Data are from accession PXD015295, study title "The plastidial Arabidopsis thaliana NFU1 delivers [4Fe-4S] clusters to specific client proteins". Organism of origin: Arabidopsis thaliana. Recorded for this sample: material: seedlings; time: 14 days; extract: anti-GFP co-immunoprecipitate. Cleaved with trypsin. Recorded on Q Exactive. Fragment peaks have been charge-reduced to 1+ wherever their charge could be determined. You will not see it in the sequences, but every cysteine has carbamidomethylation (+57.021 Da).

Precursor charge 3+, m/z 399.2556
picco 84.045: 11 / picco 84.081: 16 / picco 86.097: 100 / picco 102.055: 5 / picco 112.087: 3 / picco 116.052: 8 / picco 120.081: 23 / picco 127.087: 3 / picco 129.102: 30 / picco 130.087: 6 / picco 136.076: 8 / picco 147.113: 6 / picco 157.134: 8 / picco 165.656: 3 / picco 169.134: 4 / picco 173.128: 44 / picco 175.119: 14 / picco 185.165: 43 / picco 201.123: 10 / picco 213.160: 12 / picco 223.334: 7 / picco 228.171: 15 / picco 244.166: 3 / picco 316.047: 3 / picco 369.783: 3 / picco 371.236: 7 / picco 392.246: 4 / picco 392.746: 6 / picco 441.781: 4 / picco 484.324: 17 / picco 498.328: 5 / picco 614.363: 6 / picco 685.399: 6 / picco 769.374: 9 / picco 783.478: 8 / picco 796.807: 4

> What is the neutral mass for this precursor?
Result 1194.745 Da; calc: (m/z − 1.00728) × 3.

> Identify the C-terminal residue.
Residue: arginine (R).

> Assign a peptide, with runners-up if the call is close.
SLLVNGKPVIR (prob. 0.99)

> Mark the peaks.
86.097 -> immonium L/I; 173.128 -> a2; 185.165 -> int LV-CO; 484.324 -> y4; 84.081 -> immonium K-NH3; 175.119 -> y1; 213.160 -> int LV; 201.123 -> b2; 783.478 -> y7; 498.328 -> y9(2+); 392.246 -> y7(2+); 441.781 -> y8(2+); 112.087 -> immonium R-NH3

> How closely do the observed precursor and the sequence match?
Calc. m/z 399.2556, error +0.1 ppm.

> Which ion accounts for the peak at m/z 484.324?
The peak at m/z 484.324 is assigned to y4, which represents the last 4 residues (PVIR), charge 1+.

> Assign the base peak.
The ion immonium L/I accounts for m/z 86.097: the immonium ion of leucine or isoleucine.

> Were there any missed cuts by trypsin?
No site was missed.